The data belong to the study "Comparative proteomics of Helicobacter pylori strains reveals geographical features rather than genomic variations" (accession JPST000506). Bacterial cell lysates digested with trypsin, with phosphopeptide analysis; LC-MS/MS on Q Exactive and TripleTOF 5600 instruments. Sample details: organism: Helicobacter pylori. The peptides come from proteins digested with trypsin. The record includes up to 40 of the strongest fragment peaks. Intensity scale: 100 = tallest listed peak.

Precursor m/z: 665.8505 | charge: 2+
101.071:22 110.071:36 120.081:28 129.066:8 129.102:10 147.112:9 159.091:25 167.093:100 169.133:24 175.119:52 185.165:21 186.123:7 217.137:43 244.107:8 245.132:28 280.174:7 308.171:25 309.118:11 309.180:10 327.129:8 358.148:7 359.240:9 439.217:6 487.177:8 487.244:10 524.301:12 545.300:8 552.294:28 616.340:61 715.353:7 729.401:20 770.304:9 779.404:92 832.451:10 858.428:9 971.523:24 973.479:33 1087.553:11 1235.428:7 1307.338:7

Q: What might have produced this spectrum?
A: LMLH(cam)YAGELAR - strong

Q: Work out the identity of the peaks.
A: 101.071 is int AG-CO; 110.071 is imm H; 129.066 is int AG; 175.119 is y1; 217.137 is a2; 245.132 is b2; 280.174 is int LH(cam)-CO; 308.171 is int LH(cam); 358.148 is int H(cam)Y; 359.240 is y3; 487.244 is y8++; 524.301 is a4; 545.300 is y5; 552.294 is b4; 616.340 is y6; 715.353 is b5; 779.404 is y7; 973.479 is y8

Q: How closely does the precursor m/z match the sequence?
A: Expected m/z 665.8504; deviation +0.1 ppm.

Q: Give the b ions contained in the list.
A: b2, b4 and b5.

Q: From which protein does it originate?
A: Urease subunit alpha (ureA, Q9ZMZ4, Helicobacter pylori), residues 11 to 21.

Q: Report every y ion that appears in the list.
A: y1, y3, y5, y6, y7 and y8.